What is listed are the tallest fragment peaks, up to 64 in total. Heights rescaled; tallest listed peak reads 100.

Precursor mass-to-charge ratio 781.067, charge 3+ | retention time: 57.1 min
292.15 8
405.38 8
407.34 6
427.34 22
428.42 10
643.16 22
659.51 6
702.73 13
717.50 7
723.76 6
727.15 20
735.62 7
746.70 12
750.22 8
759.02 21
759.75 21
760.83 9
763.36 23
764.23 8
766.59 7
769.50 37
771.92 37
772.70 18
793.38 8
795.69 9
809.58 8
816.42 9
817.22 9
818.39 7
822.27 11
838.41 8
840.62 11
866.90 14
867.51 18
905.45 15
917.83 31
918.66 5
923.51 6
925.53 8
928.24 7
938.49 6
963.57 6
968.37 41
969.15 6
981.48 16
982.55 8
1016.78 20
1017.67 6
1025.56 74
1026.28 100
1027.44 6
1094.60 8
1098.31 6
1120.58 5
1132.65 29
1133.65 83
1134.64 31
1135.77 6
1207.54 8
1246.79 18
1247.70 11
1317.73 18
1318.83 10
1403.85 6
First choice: YKDTTTDIPIVIGDEEFRTK - 99%
Modified residues: none; Molecular formula: C104H165N25O36; Calculated monoisotopic mass: 2340.1849 Da; Share of listed intensity explained: 28%; Bond coverage: 11 of 19; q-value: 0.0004; Measured neutral mass: 2340.179 Da; Order not shown by the fragments: Y1-K2, P9-V11, G13-D14, E15-T19
Labelled peaks:
b2: 292.15
y6++: 405.38
b3: 407.34
y12++: 702.73
y13++: 759.02
y6: 809.58
y14++: 816.42
y15++: 866.90
y16++: 917.83
b8: 938.49
y8-H2O: 963.57
y17++: 968.37
y8: 981.48
y8 isotope: 982.55
y18++: 1025.56
y9: 1094.60
b19++: 1098.31
y12: 1403.85

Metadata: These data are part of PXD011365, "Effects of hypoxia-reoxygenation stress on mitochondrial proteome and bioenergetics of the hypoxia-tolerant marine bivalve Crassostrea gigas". This one is from Magallana gigas. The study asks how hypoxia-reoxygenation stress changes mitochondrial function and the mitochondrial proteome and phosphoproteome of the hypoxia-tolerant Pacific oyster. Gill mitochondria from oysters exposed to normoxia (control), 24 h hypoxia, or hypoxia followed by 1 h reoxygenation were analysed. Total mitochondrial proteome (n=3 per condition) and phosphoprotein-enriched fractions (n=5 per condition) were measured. Experimental condition: material: gill mitochondria. The protease here was trypsin. Fragment ions were generated by CID. Fragment masses are of low resolution, good to about 0.5 m/z.